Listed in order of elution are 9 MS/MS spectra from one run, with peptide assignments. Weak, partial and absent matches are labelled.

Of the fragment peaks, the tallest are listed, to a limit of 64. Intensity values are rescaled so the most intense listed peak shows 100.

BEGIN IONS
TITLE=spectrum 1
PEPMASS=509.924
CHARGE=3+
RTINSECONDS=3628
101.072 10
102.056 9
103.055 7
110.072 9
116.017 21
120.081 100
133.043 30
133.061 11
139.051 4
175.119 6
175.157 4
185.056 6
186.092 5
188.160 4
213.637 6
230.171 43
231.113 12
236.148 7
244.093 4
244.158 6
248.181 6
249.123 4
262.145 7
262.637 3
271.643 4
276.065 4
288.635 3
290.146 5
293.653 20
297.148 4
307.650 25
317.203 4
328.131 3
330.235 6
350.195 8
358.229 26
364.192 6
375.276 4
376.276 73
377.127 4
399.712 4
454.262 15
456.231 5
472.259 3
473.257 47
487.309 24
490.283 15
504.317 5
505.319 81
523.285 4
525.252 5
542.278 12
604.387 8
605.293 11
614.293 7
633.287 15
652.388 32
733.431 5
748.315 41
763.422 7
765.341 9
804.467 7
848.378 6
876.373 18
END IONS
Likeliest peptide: [+229.1629]-QN[+0.9840]C[+57.0215]DQFEK[+229.1629]
Estimated confidence: confident, 99%
Runners-up: n/a
Peak assignments:
  120.081 imm. F
  505.319 y2
  376.276 y1
  473.257 b2
  230.171 intact tag
  748.315 b4
  652.388 y3
  133.043 imm. C(cam)
  358.229 b1
  487.309 y2-H2O
  876.373 b5
  633.287 b3
  605.293 a3
  101.072 imm. Q
  102.056 imm. E
  763.422 y4-NH3
  330.235 a1
  244.158 y2-H2O²⁺
  848.378 a5
  456.231 b2-NH3
  276.065 int. N[+0.9840]C[+57.0215]
  244.093 int. DQ

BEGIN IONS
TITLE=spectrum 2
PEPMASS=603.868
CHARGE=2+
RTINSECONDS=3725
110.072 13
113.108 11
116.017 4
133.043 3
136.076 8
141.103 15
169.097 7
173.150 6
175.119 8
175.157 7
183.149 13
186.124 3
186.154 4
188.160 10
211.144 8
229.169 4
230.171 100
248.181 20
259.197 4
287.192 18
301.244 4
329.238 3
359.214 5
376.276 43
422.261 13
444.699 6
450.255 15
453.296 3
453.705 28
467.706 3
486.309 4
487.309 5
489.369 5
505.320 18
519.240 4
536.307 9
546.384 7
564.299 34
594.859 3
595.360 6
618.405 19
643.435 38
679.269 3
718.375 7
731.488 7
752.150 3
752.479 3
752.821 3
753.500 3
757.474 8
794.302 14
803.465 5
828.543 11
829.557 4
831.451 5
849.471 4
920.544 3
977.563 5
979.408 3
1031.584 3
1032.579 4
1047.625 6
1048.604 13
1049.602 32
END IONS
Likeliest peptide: [+229.1629]-GYNPGLK[+229.1629]
Estimated confidence: confident, 99%
Runners-up: n/a
Peak assignments:
  230.171 intact tag
  376.276 y1
  643.435 y4
  564.299 b3
  287.192 b1
  450.255 b2
  422.261 a2
  536.307 a3
  136.076 imm. Y
  757.474 y5
  718.375 b5
  546.384 y3
  595.360 prec-NH3²⁺
  803.465 a6
  831.451 b6
  259.197 a1
  920.544 y6
  594.859 prec-H2O²⁺

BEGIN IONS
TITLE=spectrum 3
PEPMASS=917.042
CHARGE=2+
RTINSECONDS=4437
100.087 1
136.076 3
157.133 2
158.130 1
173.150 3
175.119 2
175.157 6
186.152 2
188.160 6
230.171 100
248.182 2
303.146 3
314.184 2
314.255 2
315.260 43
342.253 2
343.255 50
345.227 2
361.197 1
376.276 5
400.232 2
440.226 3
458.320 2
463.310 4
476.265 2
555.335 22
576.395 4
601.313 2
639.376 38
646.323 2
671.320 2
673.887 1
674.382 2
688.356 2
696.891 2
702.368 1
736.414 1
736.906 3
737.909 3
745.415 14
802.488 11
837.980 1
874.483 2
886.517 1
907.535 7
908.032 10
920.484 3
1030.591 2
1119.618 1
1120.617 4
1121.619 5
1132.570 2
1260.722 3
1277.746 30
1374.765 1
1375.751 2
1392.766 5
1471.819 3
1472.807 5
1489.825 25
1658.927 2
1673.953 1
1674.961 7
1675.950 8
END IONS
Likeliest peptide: [+229.1629]-IPN[+0.9840]GVYRPELSK[+229.1629] as its M+1 isotope
Estimated confidence: fairly confident, 90%
Runners-up: n/a
Peak assignments:
  230.171 intact tag
  343.255 b1
  315.260 a1
  639.376 y9²⁺
  1277.746 y9
  1489.825 y11
  555.335 b3
  745.415 y11²⁺
  802.488 y5
  908.032 prec-NH3²⁺
  907.535 prec-H2O²⁺
  376.276 y1
  1472.807 y11-NH3
  1392.766 y10
  576.395 y3
  463.310 y2
  1260.722 y9-NH3
  136.076 imm. Y
  1471.819 y11-H2O
  736.906 y11-NH3²⁺
  476.265 int. GVYR
  696.891 y10²⁺
  1375.751 y10-NH3
  874.483 b6
  1030.591 b7
  736.414 y11-H2O²⁺
  1374.765 y10-H2O

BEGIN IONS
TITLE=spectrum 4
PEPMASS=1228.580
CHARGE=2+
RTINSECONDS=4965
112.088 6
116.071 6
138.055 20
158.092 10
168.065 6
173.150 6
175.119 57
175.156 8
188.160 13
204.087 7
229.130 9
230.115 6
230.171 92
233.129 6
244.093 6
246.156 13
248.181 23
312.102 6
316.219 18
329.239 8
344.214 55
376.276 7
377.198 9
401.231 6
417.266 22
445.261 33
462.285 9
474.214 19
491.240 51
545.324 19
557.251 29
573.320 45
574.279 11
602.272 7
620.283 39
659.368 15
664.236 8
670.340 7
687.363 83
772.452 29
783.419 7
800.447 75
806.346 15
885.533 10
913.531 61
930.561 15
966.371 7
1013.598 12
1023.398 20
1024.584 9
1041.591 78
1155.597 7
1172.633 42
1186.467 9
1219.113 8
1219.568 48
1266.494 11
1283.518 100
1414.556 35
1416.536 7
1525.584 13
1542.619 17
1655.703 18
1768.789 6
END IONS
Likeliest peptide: [+229.1629]-NTQNLLQMPYGC[+57.0215]GEQ[+0.9840]NMAR as its M+1 isotope
Estimated confidence: fairly confident, 90%
Runners-up: n/a
Peak assignments:
  1283.518 y11
  230.171 intact tag
  687.363 b4
  1041.591 b7
  800.447 b5
  913.531 b6
  175.119 y1
  344.214 b1
  491.240 y4
  1219.568 prec-NH3²⁺
  573.320 b3
  1172.633 b8
  620.283 y5
  1414.556 y12
  445.261 b2
  772.452 a5
  417.266 a2
  1023.398 y9
  545.324 a3
  474.214 y4-NH3
  1655.703 y14
  316.219 a1
  1542.619 y13
  659.368 a4
  806.346 y7
  1525.584 y13-NH3
  246.156 y2
  1013.598 a7
  1266.494 y11-NH3
  158.092 y1-NH3
  885.533 a6
  377.198 y3
  1186.467 y10
  229.130 y2-NH3
  664.236 int. PYGC[+57.0215]GE
  1155.597 b8-NH3
  670.340 b4-NH3
  783.419 b5-NH3
  966.371 y8
  1768.789 y15
  112.088 imm. R-NH3
  230.115 int. TQ
  244.093 int. Q[+0.9840]N

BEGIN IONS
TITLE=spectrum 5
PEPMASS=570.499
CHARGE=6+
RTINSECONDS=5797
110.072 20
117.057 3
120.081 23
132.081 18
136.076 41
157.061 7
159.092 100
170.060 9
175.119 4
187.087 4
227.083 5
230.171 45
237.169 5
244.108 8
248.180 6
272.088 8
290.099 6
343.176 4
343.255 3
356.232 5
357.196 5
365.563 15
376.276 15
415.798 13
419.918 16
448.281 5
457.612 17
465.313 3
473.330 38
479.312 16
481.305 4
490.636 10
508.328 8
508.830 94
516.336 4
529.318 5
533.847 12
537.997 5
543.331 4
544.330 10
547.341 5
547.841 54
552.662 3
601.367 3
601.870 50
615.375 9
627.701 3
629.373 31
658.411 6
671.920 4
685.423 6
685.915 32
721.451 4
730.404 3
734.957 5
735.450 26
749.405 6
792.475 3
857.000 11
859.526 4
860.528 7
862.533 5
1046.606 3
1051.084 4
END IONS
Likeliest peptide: [+229.1629]-LK[+229.1629]EGAHYLVWGVSSDLWGEK[+229.1629]PK[+229.1629] as its M+2 isotope
Estimated confidence: confident, 99%
Runners-up: n/a
Peak assignments:
  159.092 imm. W
  508.830 y5²⁺
  547.841 b6²⁺
  601.870 y6²⁺
  230.171 intact tag
  136.076 imm. Y
  473.330 y2
  685.915 b8²⁺
  629.373 b7²⁺
  735.450 b9²⁺
  110.072 imm. H
  457.612 b8³⁺
  419.918 b7³⁺
  479.312 b5²⁺
  376.276 y1
  365.563 b6³⁺
  415.798 y3²⁺
  857.000 b11²⁺
  544.330 int. K[+229.1629]EG
  490.636 b9³⁺
  244.108 int. WG
  272.088 int. SSD-H2O
  658.411 y7²⁺
  290.099 int. SSD
  357.196 int. LWG
  237.169 y2²⁺
  343.176 int. VWG
  1051.084 b15²⁺
  552.662 b10³⁺
  343.255 b1

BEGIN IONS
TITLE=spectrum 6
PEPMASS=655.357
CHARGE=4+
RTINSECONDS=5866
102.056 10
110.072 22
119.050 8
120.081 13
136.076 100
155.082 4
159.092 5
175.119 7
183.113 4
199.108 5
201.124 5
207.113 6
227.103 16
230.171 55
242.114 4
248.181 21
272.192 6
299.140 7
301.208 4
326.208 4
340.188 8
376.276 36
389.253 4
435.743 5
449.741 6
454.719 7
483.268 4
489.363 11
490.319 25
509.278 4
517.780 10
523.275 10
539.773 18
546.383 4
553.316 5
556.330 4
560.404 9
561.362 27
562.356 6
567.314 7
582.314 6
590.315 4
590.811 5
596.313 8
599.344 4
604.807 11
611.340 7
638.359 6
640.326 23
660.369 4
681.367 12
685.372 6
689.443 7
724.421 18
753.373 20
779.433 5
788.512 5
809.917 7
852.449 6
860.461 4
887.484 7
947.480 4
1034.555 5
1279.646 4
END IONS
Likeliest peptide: [+229.1629]-GPEEEHLGILGPVISAEVGDTIR as its M+1 isotope
Estimated confidence: fairly confident, 90%
Runners-up: n/a
Peak assignments:
  230.171 intact tag
  110.072 imm. H
  539.773 b8²⁺
  681.367 b11²⁺
  102.056 imm. E
  596.313 b9²⁺
  175.119 y1
  454.719 b6²⁺
  779.433 b13²⁺
  947.480 y9
  660.369 y6
  389.253 y3

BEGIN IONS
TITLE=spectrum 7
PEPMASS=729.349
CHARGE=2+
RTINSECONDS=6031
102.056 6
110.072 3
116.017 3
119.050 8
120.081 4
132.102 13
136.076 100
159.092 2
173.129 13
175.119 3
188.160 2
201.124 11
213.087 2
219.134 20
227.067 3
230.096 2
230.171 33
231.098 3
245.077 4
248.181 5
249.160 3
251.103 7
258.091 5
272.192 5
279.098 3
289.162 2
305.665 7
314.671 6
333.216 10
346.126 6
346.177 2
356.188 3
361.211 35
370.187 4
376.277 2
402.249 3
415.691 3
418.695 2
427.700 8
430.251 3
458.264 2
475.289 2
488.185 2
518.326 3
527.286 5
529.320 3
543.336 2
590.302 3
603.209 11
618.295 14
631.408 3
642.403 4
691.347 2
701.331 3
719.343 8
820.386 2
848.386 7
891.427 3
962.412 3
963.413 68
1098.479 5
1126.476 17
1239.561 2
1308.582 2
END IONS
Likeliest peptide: [+229.1629]-MPC[+57.0215]TEDYLSL
Estimated confidence: confident, 99%
Runners-up: n/a
Peak assignments:
  136.076 imm. Y
  963.413 b6
  361.211 b1
  230.171 intact tag
  219.134 y2
  1126.476 b7
  618.295 b3
  132.102 y1
  201.124 y2-H2O
  603.209 int. PC[+57.0215]TED
  333.216 a1
  719.343 b4
  848.386 b5
  251.103 int. DY-CO
  346.126 int. TED
  102.056 imm. E
  1098.479 a7
  258.091 int. PC[+57.0215]
  245.077 int. ED
  227.067 int. ED-H2O
  231.098 int. TE
  701.331 b4-H2O
  590.302 a3
  279.098 int. DY
  458.264 b2
  1239.561 b8
  691.347 a4
  1308.582 b9-H2O
  820.386 a5
  488.185 int. PC[+57.0215]TE
  213.087 int. TE-H2O
  230.096 int. PC[+57.0215]-CO

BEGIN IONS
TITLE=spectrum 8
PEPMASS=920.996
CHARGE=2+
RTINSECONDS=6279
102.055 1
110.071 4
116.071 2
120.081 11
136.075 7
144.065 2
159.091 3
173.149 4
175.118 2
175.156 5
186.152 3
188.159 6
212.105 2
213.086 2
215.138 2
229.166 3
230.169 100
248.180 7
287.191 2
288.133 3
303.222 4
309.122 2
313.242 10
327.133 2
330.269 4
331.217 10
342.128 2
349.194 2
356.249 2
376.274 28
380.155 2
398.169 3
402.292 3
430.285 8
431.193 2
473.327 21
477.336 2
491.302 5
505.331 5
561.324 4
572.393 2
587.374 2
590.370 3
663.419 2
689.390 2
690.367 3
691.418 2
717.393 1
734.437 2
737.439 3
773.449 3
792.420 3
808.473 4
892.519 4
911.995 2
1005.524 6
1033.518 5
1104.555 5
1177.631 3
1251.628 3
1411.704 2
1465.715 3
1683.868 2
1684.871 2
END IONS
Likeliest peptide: [+229.1629]-TVMEN[-17.0265]FVAFVDK[+229.1629]
Estimated confidence: leaning, 70%
Runners-up: n/a
Peak assignments:
  230.169 intact tag
  376.274 y1
  120.081 imm. F
  331.217 b1
  430.285 b2
  1005.524 a7
  491.302 y2
  1033.518 b7
  1104.555 b8
  561.324 b3
  303.222 a1
  808.473 y5
  737.439 y4
  590.370 y3
  690.367 b4
  1465.715 b11
  1251.628 b9
  402.292 a2
  1411.704 y10
  911.995 prec-H2O²⁺
  102.055 imm. E

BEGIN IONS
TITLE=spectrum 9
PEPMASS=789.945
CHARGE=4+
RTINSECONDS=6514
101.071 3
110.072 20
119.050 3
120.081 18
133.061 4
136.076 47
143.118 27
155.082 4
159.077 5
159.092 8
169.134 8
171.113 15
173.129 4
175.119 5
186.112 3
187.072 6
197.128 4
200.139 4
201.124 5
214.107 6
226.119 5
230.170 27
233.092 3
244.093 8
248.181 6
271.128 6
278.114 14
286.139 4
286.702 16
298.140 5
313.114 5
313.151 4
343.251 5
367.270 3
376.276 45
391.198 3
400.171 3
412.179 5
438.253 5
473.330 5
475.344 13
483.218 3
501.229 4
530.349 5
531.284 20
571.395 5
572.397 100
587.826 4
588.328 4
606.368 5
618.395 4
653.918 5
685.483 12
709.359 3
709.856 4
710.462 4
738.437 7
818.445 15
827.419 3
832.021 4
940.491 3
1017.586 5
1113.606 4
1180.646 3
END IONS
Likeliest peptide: AVDQSVLLMRPEAELSAATVYNLLPVK[+229.1629]
Estimated confidence: fairly confident, 90%
Runners-up: n/a
Peak assignments:
  572.397 y3
  136.076 imm. Y
  376.276 y1
  230.170 intact tag
  143.118 a2
  286.702 y3²⁺
  171.113 b2
  278.114 int. YN
  475.344 y2
  685.483 y4
  244.093 int. DQ
  169.134 int. PV-CO
  201.124 int. LS
  298.140 int. PEA
  159.077 int. SA
  286.139 b3
  1113.606 b10
  173.129 int. LS-CO
  197.128 int. PV
  501.229 b5
  101.071 imm. Q
  391.198 int. YNL
  483.218 b5-H2O

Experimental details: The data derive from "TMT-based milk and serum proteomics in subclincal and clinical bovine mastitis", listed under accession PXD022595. The biological material was derived from Bos taurus. Naturally occurring bovine mastitis was studied by quantifying milk and serum proteome changes in healthy cows, cows with subclinical mastitis and cows with clinical mastitis. Samples from individual cows were TMT sixplex labelled together with a pooled internal standard and analysed by shotgun LC-MS/MS; these runs are the serum sets. Sample conditions: material: serum. The proteins underwent trypsin digestion. Which instrument? Q Exactive.